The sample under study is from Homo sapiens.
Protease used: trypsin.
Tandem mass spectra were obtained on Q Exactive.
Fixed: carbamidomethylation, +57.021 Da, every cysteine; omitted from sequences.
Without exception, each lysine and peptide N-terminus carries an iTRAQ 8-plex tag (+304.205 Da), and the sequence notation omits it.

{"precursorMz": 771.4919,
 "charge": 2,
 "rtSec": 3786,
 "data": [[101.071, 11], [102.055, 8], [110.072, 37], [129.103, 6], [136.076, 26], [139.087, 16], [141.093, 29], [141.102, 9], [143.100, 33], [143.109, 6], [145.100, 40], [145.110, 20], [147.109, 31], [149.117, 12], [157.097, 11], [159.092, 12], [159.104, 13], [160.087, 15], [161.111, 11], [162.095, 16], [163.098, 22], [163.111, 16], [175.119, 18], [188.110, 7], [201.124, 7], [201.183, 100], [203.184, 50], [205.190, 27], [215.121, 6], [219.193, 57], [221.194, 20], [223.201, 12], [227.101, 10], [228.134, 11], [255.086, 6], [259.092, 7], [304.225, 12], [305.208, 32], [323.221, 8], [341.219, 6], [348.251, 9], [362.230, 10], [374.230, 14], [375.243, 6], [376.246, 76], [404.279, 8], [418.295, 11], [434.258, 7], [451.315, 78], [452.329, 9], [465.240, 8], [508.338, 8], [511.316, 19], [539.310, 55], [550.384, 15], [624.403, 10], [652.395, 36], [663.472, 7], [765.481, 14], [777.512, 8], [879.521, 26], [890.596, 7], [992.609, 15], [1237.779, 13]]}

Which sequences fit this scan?
AYILNLVK, confident, 99%

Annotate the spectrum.
y1 = 451.315; b1 = 376.246; b2 = 539.310; b3 = 652.395; imm(Y) = 136.076; b5 = 879.521; a2 = 511.316; b6 = 992.609; y2 = 550.384; b4 = 765.481; a3 = 624.403; a1 = 348.251; y4 = 777.512; y3 = 663.472; y5 = 890.596; int ILN = 341.219

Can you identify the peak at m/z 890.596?
The peak at m/z 890.596 belongs to y5, i.e. the last 5 residues (LNLVK), charge 1+.

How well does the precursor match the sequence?
The computed m/z is 771.4974; the error is therefore -7.1 ppm.

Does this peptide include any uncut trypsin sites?
No missed sites.